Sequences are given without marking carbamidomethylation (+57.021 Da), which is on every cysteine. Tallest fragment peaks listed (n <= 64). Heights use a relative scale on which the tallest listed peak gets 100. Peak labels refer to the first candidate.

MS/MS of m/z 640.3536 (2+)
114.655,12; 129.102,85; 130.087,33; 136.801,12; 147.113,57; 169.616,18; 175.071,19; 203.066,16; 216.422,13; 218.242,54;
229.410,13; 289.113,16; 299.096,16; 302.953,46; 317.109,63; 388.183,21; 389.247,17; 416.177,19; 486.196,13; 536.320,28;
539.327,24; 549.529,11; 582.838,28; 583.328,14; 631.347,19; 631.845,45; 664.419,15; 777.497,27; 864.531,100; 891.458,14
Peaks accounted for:
  129.102 y(1)-H2O
  130.087 y(1)-NH3
  147.113 y(1)
  175.071 a(2)
  203.066 b(2)
  289.113 a(3)
  299.096 b(3)-H2O
  317.109 b(3)
  388.183 a(4)
  389.247 y(3)
  416.177 b(4)
  536.320 y(4)
  539.327 y(9)++
  582.838 y(10)++
  631.347 precursor-H2O++
  631.845 precursor-NH3++
  664.419 y(5)
  777.497 y(6)
  864.531 y(7)
  891.458 b(8)
Putative peptide: DSNVSLKFNKK (99%)
Mods: none
Molecular formula: C56H94N16O18
Precursor error: -0.4 ppm
Species: Homo sapiens
Measured neutral mass: 1278.693 Da

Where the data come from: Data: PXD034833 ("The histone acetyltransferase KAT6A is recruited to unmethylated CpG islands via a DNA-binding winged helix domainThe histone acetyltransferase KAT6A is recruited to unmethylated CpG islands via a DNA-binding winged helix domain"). The sample was obtained from Homo sapiens. Experimental condition: strain: HEK293; material: cells; extract: FLAG immunoprecipitation. enzyme=trypsin. How were the spectra acquired? On Q Exactive HF, using HCD.